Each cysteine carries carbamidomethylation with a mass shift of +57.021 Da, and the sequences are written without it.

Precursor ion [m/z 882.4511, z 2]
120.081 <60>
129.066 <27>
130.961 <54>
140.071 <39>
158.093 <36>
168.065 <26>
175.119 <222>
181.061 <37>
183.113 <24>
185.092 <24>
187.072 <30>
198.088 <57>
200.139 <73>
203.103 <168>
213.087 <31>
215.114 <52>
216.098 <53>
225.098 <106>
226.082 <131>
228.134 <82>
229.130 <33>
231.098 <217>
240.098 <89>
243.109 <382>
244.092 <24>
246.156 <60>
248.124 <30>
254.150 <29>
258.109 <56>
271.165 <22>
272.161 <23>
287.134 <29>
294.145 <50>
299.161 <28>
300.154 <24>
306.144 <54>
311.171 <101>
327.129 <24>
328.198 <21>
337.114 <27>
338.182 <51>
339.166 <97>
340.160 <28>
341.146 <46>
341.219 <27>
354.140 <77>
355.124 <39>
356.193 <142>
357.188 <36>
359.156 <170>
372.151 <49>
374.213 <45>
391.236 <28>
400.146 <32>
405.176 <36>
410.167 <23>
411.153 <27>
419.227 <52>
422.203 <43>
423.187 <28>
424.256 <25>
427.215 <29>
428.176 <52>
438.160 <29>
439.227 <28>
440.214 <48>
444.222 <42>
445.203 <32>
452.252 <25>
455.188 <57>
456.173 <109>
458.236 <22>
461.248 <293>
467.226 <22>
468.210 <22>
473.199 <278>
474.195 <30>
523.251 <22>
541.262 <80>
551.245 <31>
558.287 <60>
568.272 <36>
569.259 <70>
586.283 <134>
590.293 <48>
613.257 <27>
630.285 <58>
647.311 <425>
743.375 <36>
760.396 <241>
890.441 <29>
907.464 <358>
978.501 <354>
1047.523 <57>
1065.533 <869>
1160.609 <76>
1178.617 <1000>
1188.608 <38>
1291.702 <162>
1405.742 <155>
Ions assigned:
- imm F, 120.081
- y1-17, 158.093
- y1, 175.119
- internal-GE, 187.072
- internal-SQ-18, 198.088
- internal-NI-28, 200.139
- a2, 203.103
- b2-18, 213.087
- internal-QN-28, 215.114
- internal-SQ, 216.098
- internal-NI, 228.134
- y2-17, 229.130
- b2, 231.098
- internal-EQ-18, 240.098
- internal-QN, 243.109
- y2, 246.156
- internal-LSA-18, 254.150
- internal-EQ, 258.109
- internal-LSA, 272.161
- internal-SQA, 287.134
- internal-IGE, 300.154
- internal-SAF, 306.144
- b3-18, 341.146
- internal-NIL, 341.219
- internal-EQN-18, 354.140
- internal-QNI, 356.193
- y3-17, 357.188
- b3, 359.156
- internal-EQN, 372.151
- y3, 374.213
- internal-LSAF, 419.227
- y4-17, 444.222
- a4, 445.203
- b4-18, 455.188
- b4-17, 456.173
- y4, 461.248
- b4, 473.199
- a5, 558.287
- b5-18, 568.272
- b5-17, 569.259
- b5, 586.283
- y5, 590.293
- y6-17, 630.285
- y6, 647.311
- y7-17, 743.375
- y7, 760.396
- y8-17, 890.441
- y8, 907.464
- y9, 978.501
- y10-18, 1047.523
- y10, 1065.533
- y11-18, 1160.609
- y11, 1178.617
- y12, 1291.702
- y13, 1405.742
Call: TEQNILSAFIGESQAR
Assignment confidence: high, 99%
Theoretical neutral mass: 1762.8850 Da; Error: +1.5 ppm; Intensity explained: 81%; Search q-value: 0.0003; Protein's organism: Treponema denticola; Measured neutral mass: 1762.888 Da; Residues the ladder does not order: T1-E2

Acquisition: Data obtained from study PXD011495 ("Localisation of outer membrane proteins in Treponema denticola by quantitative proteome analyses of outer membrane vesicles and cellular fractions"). The sample is from Treponema denticola ATCC 35405. Recorded for this sample: strain: ATCC 35405. Protein cleavage by trypsin. Acquisition: HCD on Q Exactive.